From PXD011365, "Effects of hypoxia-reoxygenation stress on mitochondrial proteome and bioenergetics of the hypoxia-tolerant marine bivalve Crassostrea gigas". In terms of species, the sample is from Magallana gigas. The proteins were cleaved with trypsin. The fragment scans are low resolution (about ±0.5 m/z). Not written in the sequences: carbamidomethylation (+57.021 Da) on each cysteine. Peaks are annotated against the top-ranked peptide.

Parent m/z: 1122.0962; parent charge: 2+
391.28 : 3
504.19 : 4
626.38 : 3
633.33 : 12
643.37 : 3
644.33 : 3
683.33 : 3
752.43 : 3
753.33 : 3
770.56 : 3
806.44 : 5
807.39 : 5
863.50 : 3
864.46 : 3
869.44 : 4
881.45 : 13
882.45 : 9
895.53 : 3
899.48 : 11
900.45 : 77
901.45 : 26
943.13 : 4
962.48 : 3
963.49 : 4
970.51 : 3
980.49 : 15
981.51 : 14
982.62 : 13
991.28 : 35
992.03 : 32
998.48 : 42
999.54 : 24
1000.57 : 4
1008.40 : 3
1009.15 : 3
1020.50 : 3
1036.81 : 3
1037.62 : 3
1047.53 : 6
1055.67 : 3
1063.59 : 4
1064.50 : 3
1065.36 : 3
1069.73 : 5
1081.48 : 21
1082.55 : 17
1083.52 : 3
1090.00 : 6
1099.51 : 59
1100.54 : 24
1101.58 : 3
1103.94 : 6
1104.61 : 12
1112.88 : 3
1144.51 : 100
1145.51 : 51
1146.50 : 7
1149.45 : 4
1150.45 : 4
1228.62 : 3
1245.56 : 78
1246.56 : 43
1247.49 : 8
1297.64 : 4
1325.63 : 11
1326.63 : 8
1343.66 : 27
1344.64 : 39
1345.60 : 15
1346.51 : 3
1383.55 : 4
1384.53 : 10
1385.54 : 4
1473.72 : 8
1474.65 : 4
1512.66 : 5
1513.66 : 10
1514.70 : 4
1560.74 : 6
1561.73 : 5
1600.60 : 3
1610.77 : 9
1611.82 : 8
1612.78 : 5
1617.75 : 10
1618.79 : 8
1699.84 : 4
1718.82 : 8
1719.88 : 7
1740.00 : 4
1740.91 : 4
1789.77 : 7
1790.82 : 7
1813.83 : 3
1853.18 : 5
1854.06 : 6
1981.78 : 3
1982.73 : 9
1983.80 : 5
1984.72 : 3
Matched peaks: 504.19 (y4) | 626.38 (b6) | 633.33 (y5) | 683.33 (b7) | 752.43 (b8-H2O) | 881.45 (b9-H2O) | 895.53 (y17++) | 899.48 (b9) | 900.45 (y8) | 901.45 (y8 iso1) | 970.51 (a10) | 980.49 (b10-H2O) | 998.48 (b10) | 999.54 (b10 iso1) | 1047.53 (y9) | 1081.48 (b11-H2O) | 1099.51 (b11) | 1100.54 (b11 iso1) | 1144.51 (y10) | 1145.51 (y10 iso1) | 1228.62 (y11-NH3) | 1245.56 (y11) | 1246.56 (y11 iso1) | 1325.63 (b13-H2O) | 1343.66 (b13) | 1344.64 (y12) | 1345.60 (y12 iso1) | 1473.72 (y13) | 1474.65 (y13 iso1) | 1560.74 (y14) | 1561.73 (y14 iso1) | 1610.77 (b16) | 1611.82 (b16 iso1) | 1617.75 (y15) | 1618.79 (y15 iso1) | 1718.82 (y16) | 1719.88 (y16 iso1) | 1740.00 (b17) | 1740.91 (b17 iso1) | 1789.77 (y17) | 1790.82 (y17 iso1)
Ranking:
#1 NILIATGSEVTPFPGIEIDEK - 99%
Modified residues: none
Calculated mass: 2242.1733 Da
Mass error: +2.0 ppm
Share of listed intensity explained: 69%
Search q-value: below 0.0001
Measured neutral mass: 2242.178 Da
Order not shown by the fragments: N1-I4, P14-I16, I18-K21